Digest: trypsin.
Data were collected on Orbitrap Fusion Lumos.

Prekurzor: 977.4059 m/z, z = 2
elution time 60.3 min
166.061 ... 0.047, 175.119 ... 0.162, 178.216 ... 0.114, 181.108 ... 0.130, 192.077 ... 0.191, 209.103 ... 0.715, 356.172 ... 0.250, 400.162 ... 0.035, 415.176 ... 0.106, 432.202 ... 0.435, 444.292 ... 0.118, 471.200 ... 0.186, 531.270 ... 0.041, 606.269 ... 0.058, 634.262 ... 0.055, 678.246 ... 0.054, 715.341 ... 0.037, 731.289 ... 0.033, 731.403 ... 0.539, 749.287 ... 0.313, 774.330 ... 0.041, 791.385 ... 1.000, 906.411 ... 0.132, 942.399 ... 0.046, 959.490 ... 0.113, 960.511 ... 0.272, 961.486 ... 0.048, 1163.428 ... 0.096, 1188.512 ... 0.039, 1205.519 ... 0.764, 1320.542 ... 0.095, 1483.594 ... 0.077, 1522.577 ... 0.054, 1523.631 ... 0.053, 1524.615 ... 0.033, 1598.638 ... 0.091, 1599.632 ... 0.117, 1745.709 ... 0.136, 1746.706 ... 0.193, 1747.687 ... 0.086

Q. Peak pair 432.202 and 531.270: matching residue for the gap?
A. Gap of 99.068 observed, consistent with residue mass 99.068 for valine (V).

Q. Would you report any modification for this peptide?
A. Yes. The peptide carries the following: carbamidomethylation on C15.

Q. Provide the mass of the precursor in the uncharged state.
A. The neutral mass is 1952.797 Da, from (m/z − 1.00728) × 2.

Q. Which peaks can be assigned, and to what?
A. 175.119 [y1 +R]; 432.202 [y3 +PC[Carbamidomethyl]]; 531.270 [y4 +V]; 791.385 [y6 +PY]; 906.411 [y7 +D]; 1205.519 [y10 +PSD]; 1320.542 [y11 +D]; 1598.638 [y13 +DY]; 1745.709 [y14 +F]; 209.103 [b2 +AH]; 356.172 [b3 +F]; 471.200 [b4 +D]; 634.262 [b5 +Y]; 749.287 [b6 +D]; 1163.428 [b10]; 415.176 [y3-NH3]; 181.108 [a2]; 606.269 [a5]; 400.162 [internal HFD]; 1599.632 [y13 isotope]; 1746.706 [y14 isotope]

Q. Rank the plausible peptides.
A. AHFDYDPSDDPYVPC[Carbamidomethyl]R (confidence 0.99)